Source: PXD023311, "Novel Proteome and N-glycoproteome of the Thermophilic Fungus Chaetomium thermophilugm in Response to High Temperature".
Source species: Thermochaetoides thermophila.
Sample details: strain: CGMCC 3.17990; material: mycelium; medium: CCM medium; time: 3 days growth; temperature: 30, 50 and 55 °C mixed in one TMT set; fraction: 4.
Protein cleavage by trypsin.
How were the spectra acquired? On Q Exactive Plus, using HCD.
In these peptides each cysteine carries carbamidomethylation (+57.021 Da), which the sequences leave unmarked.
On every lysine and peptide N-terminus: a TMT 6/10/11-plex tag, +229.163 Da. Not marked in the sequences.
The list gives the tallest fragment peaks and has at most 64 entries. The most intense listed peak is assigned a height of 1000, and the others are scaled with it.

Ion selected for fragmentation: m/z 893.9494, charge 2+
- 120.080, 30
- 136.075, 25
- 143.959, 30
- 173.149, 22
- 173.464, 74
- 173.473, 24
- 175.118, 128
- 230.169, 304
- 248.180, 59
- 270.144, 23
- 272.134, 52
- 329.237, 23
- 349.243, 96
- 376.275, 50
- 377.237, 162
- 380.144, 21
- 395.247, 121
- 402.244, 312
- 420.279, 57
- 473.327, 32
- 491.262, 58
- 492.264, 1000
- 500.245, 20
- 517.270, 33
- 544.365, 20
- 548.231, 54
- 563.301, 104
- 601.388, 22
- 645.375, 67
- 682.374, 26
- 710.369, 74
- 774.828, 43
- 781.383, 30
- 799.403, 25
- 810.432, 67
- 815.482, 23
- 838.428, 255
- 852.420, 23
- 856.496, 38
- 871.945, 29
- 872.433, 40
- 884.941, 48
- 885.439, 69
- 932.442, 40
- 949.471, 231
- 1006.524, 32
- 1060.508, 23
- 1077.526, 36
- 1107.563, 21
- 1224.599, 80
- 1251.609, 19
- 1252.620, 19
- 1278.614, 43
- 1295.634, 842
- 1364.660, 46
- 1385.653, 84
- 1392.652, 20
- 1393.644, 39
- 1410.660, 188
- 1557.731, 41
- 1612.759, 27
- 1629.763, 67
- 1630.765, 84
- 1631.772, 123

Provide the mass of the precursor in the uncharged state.
Applying (m/z − 1.00728) × 2 yields 1785.884 Da.

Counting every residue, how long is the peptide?
The peptide has 13 residues.

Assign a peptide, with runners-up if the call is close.
1. FN[+0.9840]AFQPATYDLNR | firm, 99%

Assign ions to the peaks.
120.080 immonium F, 136.075 immonium Y, 175.118 y1, 230.169 intact tag, 270.144 int. PAT, 272.134 y2-17, 349.243 a1, 377.237 b1, 380.144 int. TYD, 402.244 y3, 492.264 b2, 500.245 y4-17, 517.270 y4, 548.231 int. PATYD, 563.301 b3, 682.374 a4, 710.369 b4, 781.383 y6, 810.432 a5, 838.428 b5, 852.420 y7, 884.941 precursor-18^2, 885.439 precursor-17^2, 932.442 y8-17, 949.471 y8, 1006.524 b7, 1060.508 y9-17, 1077.526 y9, 1107.563 b8, 1224.599 y10, 1252.620 b9-18, 1278.614 y11-17, 1295.634 y11, 1385.653 b10, 1392.652 y12-18, 1393.644 y12-17, 1410.660 y12

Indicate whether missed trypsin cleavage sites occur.
There are none.

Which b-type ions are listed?
b1, b2, b3, b4, b5, b7, b8 and b10.

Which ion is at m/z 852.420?
m/z 852.420 is labelled y7, which refers to the last 7 residues (ATYDLNR), charge 1+.